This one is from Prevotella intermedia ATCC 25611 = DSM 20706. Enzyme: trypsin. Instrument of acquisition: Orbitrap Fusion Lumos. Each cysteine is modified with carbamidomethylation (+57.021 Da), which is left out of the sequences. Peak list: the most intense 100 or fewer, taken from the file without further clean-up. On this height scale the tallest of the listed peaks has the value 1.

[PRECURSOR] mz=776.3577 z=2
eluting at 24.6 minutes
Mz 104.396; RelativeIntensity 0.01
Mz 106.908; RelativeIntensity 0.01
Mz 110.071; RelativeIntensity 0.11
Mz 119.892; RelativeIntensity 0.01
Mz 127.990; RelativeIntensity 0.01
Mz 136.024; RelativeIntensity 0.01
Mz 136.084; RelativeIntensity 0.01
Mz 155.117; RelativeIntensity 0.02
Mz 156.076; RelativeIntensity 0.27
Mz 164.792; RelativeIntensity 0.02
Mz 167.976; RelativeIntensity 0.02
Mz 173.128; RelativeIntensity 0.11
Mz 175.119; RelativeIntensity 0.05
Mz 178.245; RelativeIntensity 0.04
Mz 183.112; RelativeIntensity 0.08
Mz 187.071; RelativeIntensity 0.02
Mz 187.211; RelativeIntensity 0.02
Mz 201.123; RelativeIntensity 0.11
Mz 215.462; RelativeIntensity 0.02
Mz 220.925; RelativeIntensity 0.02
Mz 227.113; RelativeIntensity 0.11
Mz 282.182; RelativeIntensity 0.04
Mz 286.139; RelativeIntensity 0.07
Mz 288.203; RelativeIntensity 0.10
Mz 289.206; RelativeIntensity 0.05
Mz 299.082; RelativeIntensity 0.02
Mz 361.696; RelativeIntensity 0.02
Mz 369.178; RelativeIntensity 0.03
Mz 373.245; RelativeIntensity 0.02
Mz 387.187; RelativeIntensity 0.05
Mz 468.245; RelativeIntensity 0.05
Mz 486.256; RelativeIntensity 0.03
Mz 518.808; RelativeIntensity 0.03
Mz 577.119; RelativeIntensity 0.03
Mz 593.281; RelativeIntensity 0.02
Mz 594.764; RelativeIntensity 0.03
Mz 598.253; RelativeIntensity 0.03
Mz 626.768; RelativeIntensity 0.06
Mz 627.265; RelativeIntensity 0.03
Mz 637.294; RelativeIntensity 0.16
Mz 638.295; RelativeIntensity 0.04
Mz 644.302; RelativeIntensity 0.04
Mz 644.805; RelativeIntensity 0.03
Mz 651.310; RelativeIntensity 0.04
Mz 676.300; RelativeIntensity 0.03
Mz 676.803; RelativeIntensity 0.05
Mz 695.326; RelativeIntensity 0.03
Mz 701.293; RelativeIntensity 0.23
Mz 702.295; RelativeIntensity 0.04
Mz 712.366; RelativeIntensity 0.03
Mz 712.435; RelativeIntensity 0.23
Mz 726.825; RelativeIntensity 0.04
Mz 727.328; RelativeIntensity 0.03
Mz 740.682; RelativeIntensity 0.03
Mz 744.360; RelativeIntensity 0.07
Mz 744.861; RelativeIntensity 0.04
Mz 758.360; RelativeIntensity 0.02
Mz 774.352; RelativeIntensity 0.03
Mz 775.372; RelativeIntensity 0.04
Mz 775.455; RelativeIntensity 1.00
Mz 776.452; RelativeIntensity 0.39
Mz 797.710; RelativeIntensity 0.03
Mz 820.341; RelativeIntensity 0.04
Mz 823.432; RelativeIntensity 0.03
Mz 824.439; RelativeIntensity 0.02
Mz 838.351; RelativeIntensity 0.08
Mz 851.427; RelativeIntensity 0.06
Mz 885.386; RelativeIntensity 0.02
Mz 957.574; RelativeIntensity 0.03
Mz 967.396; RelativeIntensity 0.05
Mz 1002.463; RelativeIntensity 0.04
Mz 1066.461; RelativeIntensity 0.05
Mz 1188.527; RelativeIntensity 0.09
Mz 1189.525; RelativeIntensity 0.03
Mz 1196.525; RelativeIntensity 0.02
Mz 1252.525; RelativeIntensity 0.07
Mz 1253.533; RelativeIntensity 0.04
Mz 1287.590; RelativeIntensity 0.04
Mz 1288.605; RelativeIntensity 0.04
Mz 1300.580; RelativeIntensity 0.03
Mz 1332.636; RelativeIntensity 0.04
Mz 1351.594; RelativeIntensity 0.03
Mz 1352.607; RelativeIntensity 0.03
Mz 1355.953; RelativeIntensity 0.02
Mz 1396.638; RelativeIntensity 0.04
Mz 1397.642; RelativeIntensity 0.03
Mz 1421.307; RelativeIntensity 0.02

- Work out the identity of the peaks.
  y1 156.076, y2 227.113, y6 701.293, y7 838.351, y8 967.396, y9 1066.461, y10++ 598.253, y11 1252.525, y11++ 626.768, y12 1351.594, y12++ 676.300, y13++ 726.825, b2 201.123, b5 486.256, b8 851.427, b13 1396.638, y6-CH4SO 637.294, y7-CH4SO 774.352, y7-H2O 820.341, y9-CH4SO 1002.463, y11-CH4SO 1188.527, y11-CH4SO++ 594.764, y12-CH4SO 1287.590, y12-CH4SO++ 644.302, b2-H2O 183.112, b3-H2O 282.182, b5-H2O 468.245, b13-CH4SO 1332.636, a2 173.128, a8 823.432, p-CH4SO++ 744.360, internal-GE 187.071, internal-VGE 286.139, internal-TVGE 387.187, imm(H) 110.071, y11++ M+1 627.265, y6-CH4SO M+1 638.295, y12-CH4SO++ M+1 644.805, y6 M+1 702.295, y13++ M+1 727.328, p-CH4SO++ M+1 744.861, a8 M+1 824.439, y11-CH4SO M+1 1189.525, y11 M+1 1253.533, y12 M+1 1352.607, b13 M+1 1397.642

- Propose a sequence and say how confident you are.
  VTVGEVEHPM(ox)TEAH
Confidence in the match: highly likely, 95%

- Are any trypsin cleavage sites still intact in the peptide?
  It has none.